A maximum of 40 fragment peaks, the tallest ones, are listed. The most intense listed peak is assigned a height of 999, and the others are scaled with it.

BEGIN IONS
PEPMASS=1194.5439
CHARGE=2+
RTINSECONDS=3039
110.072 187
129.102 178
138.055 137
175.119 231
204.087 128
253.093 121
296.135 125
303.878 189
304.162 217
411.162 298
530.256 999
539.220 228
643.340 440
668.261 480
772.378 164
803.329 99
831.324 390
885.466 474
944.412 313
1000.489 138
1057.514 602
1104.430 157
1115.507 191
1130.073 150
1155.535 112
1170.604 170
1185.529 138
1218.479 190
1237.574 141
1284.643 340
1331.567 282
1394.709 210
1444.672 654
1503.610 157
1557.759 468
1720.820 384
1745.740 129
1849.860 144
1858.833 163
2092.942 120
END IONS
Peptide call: ASHDQEYLC[+57.0215]NIGDLELPEER
Confidence: 99%
Theoretical neutral mass: 2387.0700 Da
Intensity explained: 88%
Bonds covered: 17 of 19
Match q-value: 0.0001
Taxon: Homo sapiens
Peak annotations: 110.072 = H immonium; 175.119 = y1; 253.093 = internal HD; 296.135 = b3; 304.162 = y2; 411.162 = b4; 530.256 = y4; 539.220 = b5; 643.340 = y5; 668.261 = b6; 772.378 = y6; 803.329 = a7; 831.324 = b7; 885.466 = y7; 944.412 = b8; 1000.489 = y8; 1057.514 = y9; 1104.430 = b9; 1115.507 = y18(2+); 1170.604 = y10; 1185.529 = precursor-H2O(2+); 1218.479 = b10; 1284.643 = y11; 1331.567 = b11; 1444.672 = y12; 1503.610 = b13; 1557.759 = y13; 1720.820 = y14; 1745.740 = b15; 1849.860 = y15; 1858.833 = b16; 2092.942 = y17

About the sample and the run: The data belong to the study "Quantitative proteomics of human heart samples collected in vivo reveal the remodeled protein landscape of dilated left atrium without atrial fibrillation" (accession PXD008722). The sample was sourced from Homo sapiens. Proteolysis: trypsin. Instrument: Q Exactive; fragmentation: HCD.